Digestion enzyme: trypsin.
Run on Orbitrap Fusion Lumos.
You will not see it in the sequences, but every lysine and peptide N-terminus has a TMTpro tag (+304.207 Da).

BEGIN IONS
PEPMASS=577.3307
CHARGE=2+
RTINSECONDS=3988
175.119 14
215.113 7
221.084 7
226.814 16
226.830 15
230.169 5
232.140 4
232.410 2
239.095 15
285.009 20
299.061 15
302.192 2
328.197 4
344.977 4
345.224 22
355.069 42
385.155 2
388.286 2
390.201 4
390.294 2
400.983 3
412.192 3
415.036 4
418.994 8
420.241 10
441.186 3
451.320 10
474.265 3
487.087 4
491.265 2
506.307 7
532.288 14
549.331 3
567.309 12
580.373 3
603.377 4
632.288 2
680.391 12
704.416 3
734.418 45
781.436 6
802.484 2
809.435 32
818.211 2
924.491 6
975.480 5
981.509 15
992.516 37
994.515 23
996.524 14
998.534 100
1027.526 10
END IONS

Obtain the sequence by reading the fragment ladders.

The precursor sits at m/z 577.3307 with charge 2+, so the neutral mass is 1152.647 Da.

From the C-terminus, the y series, with water plus one proton (19.018) as its origin:
y1 175.119: +156.101 = R
y2 232.140: +57.021 = G
y3 345.224: +113.084 = L/I
y4 474.265: +129.041 = E
y6 734.418: +260.153 = perhaps F + L/I (order unknown)
Difference between MH+ and the last y ion: 419.24 = D with the terminal +304.21

b ladder as read from the N-terminus, with a proton (1.007) as the base:
b1 420.241: +419.234 = D with the terminal +304.21
b2 567.309: +147.068 = F
b3 680.391: +113.082 = L/I
b4 809.435: +129.044 = E
Last b ion to whole peptide (MH+, less water): 326.21 = a stretch that the mass alone does not identify

Matched peptide: DFIEIGR. Calculated mass: 1152.646 Da. Note that the steps do not separate L from I.

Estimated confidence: 0.99
Fragment ions:
y1	175.119
y2-17	215.113
y2	232.140
y3-17	328.197
y3	345.224
internal FIE	390.201
b1	420.241
y4	474.265
b2	567.309
b3	680.391
y6	734.418
a4	781.436
b4	809.435